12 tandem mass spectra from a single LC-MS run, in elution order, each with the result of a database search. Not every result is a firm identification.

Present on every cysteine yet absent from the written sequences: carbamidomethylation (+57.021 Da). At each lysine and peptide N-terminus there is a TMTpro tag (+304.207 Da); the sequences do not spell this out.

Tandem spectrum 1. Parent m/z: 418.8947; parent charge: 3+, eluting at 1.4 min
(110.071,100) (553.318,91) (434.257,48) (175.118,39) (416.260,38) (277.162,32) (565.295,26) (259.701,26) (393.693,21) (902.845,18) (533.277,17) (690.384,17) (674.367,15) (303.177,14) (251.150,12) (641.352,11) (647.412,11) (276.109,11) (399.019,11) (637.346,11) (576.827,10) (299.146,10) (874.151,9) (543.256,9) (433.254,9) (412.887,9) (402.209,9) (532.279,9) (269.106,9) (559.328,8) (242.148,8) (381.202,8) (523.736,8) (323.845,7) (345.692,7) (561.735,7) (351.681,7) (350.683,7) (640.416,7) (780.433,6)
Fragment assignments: 110.071 [Imm-H] | 553.318 [y4+] | 434.257 [b1+] | 175.118 [y1+] | 416.260 [y3+] | 277.162 [y4++] | 565.295 [b2+] | 303.177 [y2+] | 251.150 [HL internal] | 412.887 [precursor-H2O+++] | 269.106 [MH internal] | 242.148 [LQ internal] | 345.692 [y5++] | 351.681 [b3++]
Suggested sequence: EMHHLQR (prob. 75%) or MEHHLQR (prob. 20%)
Measured neutral mass: 1253.662 Da

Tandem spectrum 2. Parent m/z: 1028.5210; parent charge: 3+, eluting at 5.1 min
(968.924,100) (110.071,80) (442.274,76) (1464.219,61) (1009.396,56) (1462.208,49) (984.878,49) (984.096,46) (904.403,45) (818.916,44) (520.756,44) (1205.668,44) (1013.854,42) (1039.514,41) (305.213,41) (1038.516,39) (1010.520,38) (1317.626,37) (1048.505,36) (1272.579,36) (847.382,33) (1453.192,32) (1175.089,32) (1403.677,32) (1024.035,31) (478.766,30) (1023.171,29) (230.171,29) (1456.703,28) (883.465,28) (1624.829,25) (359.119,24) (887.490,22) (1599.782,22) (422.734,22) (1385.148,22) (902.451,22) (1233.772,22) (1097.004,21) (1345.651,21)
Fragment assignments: 968.924 [b13++] | 110.071 [Imm-H] | 442.274 [b1+] | 904.403 [b12++] | 305.213 [cleaved tag] | 847.382 [b11++]
Suggested sequence: HIDCAHVYQNENEVGVAIQEK plus a sodium ion in place of a proton (+21.982 Da), site not determined (prob. 40%)
Measured neutral mass: 3082.541 Da

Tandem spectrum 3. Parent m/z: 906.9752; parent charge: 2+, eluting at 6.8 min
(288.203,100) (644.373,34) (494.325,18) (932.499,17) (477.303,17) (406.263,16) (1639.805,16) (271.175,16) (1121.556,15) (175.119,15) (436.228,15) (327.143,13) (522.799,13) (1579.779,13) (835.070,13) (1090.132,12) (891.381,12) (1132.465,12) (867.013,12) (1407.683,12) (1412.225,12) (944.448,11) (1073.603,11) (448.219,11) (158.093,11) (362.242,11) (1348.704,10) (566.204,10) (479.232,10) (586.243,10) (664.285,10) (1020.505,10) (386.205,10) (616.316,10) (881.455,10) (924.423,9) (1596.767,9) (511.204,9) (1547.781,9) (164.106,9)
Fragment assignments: 288.203 [y2+] | 644.373 [y5+] | 477.303 [b2+] | 406.263 [b1+] | 271.175 [y2-NH3+] | 1121.556 [y9+] | 175.119 [y1+] | 1407.683 [y12+] | 158.093 [y1-NH3+] | 1020.505 [y8+] | 386.205 [y3-NH3+]
Suggested sequence: TAQSTFNDLQDLR (prob. 99%)
Measured neutral mass: 1811.936 Da

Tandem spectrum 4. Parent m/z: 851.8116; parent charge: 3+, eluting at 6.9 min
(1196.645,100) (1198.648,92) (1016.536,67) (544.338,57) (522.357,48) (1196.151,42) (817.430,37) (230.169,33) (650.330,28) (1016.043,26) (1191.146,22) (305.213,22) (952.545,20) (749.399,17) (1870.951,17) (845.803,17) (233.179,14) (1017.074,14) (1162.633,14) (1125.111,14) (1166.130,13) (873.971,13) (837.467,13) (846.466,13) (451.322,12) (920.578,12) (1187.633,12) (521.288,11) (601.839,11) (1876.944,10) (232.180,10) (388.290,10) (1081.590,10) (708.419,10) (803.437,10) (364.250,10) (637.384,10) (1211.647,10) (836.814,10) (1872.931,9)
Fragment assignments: 1016.536 [b13++] | 522.357 [y2+] | 817.430 [b9++] | 650.330 [b3+] | 305.213 [cleaved tag] | 952.545 [y12++] | 749.399 [b4+] | 845.803 [precursor-H2O+++] | 1017.074 [y13++] | 873.971 [b10++] | 451.322 [y1+] | 920.578 [y6+] | 521.288 [b2+] | 1081.590 [y14++] | 708.419 [y4+] | 364.250 [a1+] | 637.384 [y3+]
Suggested sequence: SEEVATKEELVADAK and a sodium ion in place of a proton (+21.982 Da), position not fixed by the fragments (prob. 90%)
Measured neutral mass: 2552.413 Da

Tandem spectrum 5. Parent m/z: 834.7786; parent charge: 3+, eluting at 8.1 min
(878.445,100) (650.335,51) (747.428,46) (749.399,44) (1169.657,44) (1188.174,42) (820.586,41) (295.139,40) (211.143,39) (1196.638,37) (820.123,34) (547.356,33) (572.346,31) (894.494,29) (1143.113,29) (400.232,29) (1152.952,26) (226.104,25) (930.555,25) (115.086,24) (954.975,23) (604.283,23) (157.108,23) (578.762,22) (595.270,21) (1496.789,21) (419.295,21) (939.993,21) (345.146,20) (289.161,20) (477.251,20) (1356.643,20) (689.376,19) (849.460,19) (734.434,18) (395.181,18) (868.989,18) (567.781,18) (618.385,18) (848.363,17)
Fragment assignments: 878.445 [b5+] | 650.335 [b3+] | 749.399 [b4+] | 157.108 [y1-H2O+] | 289.161 [y2+] | 477.251 [y4+]
Suggested sequence: TEDVEPQ(+0.98)SVPLLARSPSTNR as its M+1 isotope (prob. 55%) or TEDVEPQSVPLLARSPSTN(+0.98)R as its M+1 isotope (prob. 10%)
Measured neutral mass: 2501.314 Da (M+1 peak)

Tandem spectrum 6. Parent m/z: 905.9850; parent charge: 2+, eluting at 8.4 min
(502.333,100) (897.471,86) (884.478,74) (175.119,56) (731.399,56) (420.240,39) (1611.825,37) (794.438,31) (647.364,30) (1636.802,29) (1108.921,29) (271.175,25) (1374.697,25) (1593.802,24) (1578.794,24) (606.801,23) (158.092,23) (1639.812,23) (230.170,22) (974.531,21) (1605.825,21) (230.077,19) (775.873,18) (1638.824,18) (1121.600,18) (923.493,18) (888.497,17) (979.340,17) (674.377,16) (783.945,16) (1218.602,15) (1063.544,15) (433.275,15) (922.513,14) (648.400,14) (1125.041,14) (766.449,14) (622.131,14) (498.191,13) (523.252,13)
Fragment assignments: 502.333 [y4+] | 175.119 [y1+] | 731.399 [y7+] | 420.240 [b1+] | 794.438 [b4+] | 647.364 [b3+] | 271.175 [y2-NH3+] | 158.092 [y1-NH3+] | 230.077 [GGD internal] | 923.493 [b5+] | 674.377 [y6+]
Suggested sequence: DLNFERGGDITLR as its M+1 isotope (prob. 50%) or DLN(+0.98)FERGGDITLR (prob. 40%)
Measured neutral mass: 1809.955 Da (M+1 peak)

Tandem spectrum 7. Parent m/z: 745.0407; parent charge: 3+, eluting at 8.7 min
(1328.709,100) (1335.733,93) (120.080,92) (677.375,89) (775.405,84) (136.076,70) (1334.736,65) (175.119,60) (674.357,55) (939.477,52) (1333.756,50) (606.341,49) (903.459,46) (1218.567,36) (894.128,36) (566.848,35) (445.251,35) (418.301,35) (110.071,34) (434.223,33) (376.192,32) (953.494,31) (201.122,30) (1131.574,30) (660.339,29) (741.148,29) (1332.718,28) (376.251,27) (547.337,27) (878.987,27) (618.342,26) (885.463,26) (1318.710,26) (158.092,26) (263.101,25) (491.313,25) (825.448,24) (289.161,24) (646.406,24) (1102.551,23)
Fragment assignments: 120.080 [Imm-F] | 677.375 [b4+] | 775.405 [y7+] | 136.076 [Imm-Y] | 175.119 [y1+] | 674.357 [y6+] | 939.477 [b6+] | 606.341 [b3+] | 903.459 [y8+] | 376.192 [y3+] | 201.122 [IS internal] | 1131.574 [y10+] | 885.463 [y8-H2O+] | 158.092 [y1-NH3+] | 263.101 [FD internal] | 491.313 [b2+] | 289.161 [y2+] | 1102.551 [b7+]
Suggested sequence: SVDAFDYDLQTGQISNR (prob. 99%)
Measured neutral mass: 2232.100 Da

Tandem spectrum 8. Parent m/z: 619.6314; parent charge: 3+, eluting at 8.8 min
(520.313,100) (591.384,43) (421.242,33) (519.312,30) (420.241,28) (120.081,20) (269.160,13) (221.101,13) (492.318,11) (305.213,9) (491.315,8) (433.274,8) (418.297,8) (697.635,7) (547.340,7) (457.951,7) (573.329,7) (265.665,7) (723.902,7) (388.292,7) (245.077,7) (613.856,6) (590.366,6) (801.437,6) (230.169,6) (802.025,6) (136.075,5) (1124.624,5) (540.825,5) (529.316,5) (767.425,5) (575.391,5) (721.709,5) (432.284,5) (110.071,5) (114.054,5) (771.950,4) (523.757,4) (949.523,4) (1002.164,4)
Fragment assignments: nothing assigned
Suggested sequence: no confident match
Measured neutral mass: 1855.872 Da

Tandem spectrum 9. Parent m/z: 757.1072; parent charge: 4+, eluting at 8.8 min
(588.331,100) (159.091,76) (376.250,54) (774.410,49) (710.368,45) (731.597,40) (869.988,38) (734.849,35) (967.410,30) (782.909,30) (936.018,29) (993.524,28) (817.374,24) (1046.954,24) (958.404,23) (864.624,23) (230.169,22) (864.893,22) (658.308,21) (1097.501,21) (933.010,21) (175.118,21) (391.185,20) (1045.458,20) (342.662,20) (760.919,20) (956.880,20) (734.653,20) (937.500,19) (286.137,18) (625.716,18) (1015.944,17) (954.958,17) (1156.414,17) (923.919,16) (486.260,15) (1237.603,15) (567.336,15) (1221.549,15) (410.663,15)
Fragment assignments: 588.331 [b3+] | 159.091 [Imm-W] | 376.250 [b1+] | 774.410 [b4+] | 710.368 [y6+] | 175.118 [y1+] | 286.137 [VDA internal]
Suggested sequence: APDWVDAEECHRCRVQ(+0.98)FGVMTR as its M+1 isotope (prob. 35%) or APDWVDAEECHRCRVQFGVMTR as its M+2 isotope (prob. 25%)
Measured neutral mass: 3024.400 Da (M+1 peak)

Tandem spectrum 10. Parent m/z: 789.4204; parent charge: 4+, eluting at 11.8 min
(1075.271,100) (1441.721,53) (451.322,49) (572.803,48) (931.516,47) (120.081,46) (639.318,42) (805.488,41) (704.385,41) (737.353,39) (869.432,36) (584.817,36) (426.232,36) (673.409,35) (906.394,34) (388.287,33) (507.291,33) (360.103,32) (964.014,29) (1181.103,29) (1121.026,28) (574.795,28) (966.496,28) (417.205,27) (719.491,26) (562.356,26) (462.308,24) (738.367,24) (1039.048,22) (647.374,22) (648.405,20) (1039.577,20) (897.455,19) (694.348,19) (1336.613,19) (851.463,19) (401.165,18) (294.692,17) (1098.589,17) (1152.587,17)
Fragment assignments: 451.322 [y1+] | 120.081 [Imm-F] | 704.385 [b5+] | 360.103 [DED internal] | 1181.103 [b16++] | 966.496 [b7+] | 562.356 [a3+] | 647.374 [b4+] | 851.463 [b6+] | 1152.587 [y14++]
Suggested sequence: GVEGGFDLSEEKFELDEDVK (prob. 80%)
Measured neutral mass: 3153.652 Da

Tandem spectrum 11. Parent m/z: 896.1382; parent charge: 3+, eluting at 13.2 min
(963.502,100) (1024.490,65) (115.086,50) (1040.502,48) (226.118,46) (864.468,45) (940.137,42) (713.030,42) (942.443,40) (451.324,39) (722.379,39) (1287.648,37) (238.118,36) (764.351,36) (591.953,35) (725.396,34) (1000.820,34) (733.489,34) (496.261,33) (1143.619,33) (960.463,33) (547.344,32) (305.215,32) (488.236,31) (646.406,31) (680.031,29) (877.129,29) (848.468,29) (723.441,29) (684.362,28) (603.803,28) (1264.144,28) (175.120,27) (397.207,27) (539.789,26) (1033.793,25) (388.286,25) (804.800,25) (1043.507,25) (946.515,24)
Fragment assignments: 963.502 [b6+] | 722.379 [y6+] | 547.344 [b2+] | 305.215 [cleaved tag] | 646.406 [b3+] | 848.468 [b5+] | 175.120 [y1+]
Suggested sequence: LEVSDDPQVLAVAAHDVGEYVR (prob. 80%)
Measured neutral mass: 2685.393 Da

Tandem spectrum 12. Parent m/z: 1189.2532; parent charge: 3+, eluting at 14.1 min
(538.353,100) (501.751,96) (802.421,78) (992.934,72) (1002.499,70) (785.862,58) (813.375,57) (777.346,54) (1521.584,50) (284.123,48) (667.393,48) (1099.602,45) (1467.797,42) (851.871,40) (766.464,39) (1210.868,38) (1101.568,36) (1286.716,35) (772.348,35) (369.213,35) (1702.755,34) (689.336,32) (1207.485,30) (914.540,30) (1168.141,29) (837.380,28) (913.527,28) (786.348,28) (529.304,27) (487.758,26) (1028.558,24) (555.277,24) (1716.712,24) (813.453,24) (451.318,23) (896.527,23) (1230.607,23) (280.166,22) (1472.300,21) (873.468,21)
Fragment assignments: 538.353 [y2+] | 501.751 [b6++] | 802.421 [b4+] | 1002.499 [b6+] | 777.346 [b11-H2O++] | 284.123 [PAD internal] | 667.393 [y3+] | 1099.602 [y7+] | 1467.797 [y11+] | 851.871 [b12++] | 766.464 [y4+] | 1101.568 [b7+] | 369.213 [PSLA internal] | 1702.755 [b12+] | 689.336 [b3+] | 913.527 [y5+] | 786.348 [b11++] | 529.304 [b2+] | 1028.558 [y6+] | 555.277 [PSLAAD internal] | 451.318 [y1+] | 1230.607 [b8+] | 873.468 [b5+]
Suggested sequence: SHCIAEVEN(-17.03)DEMPADLPSLAADFVESK (prob. 70%)
Measured neutral mass: 3564.738 Da

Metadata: Taxon: Homo sapiens. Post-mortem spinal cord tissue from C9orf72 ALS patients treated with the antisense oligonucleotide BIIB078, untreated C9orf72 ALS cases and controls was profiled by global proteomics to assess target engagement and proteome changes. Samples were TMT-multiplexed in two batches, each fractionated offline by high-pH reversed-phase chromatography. Recorded for this sample: run type: fraction series; material: spinal cord tissue; extract: high-pH reversed-phase peptide fraction; fraction: 58. Protein cleavage by trypsin. Instrument: Orbitrap Astral; fragmentation: HCD.